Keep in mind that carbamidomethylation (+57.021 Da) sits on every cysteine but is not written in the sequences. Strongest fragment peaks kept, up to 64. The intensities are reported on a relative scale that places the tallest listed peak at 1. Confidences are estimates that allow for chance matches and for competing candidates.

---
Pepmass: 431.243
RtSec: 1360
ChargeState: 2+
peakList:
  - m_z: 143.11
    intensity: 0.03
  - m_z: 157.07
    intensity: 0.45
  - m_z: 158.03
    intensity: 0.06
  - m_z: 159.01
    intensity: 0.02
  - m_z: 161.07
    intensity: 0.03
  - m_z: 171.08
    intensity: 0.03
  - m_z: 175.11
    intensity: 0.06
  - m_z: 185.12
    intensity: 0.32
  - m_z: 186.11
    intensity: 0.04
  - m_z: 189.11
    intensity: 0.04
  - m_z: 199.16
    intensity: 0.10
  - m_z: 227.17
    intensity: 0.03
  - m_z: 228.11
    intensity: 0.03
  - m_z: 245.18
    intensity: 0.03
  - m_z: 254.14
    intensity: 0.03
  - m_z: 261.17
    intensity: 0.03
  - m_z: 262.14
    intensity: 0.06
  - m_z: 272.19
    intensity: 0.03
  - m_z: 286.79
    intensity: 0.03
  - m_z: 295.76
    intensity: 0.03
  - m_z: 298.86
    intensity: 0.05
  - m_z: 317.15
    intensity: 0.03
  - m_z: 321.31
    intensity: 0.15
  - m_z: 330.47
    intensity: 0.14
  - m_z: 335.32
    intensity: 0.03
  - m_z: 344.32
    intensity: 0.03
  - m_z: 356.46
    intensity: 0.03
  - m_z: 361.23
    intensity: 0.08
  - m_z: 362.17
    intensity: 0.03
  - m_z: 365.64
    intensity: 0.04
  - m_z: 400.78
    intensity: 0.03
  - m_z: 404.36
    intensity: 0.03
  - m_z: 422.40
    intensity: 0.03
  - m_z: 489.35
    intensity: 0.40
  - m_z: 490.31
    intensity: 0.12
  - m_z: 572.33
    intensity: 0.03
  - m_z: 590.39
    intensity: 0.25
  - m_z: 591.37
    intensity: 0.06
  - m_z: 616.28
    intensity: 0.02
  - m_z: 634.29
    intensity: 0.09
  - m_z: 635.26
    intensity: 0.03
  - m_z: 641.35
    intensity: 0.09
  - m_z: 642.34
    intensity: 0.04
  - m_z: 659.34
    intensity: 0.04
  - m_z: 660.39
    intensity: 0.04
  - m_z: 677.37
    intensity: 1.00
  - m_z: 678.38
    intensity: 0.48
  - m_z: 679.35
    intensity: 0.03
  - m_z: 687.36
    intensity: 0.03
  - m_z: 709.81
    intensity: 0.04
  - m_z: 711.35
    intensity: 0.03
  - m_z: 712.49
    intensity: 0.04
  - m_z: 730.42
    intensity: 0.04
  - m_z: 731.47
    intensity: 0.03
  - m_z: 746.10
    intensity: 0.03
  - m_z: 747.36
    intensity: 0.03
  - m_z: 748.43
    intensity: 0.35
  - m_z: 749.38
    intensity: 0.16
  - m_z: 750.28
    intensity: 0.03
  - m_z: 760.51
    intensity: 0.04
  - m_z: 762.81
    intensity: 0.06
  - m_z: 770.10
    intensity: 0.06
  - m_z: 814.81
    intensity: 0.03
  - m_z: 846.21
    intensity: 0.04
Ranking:
#1 LASTGAVSR (firm)
Molecular formula: C35H64N12O13
Backbone bonds with an ion: 7 of 8
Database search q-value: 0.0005
Stretches of unproven order: G5-A6
Annotated peaks: 157.07 (a2 or y1-H2O), 175.11 (y1), 185.12 (b2), 254.14 (b3-H2O), 262.14 (y2), 272.19 (b3), 330.47 (y7-H2O²⁺), 361.23 (y3), 362.17 (y3 13C), 489.35 (y5), 490.31 (y5 13C), 590.39 (y6), 591.37 (y6 13C), 677.37 (y7), 678.38 (y7 13C), 687.36 (b8), 730.42 (y8-H2O), 748.43 (y8), 749.38 (y8 13C)

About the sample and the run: The enzyme used for digestion was trypsin. Instrument = Orbitrap Fusion; fragmentation = HCD. Fragment masses are of low resolution, good to about 0.5 m/z.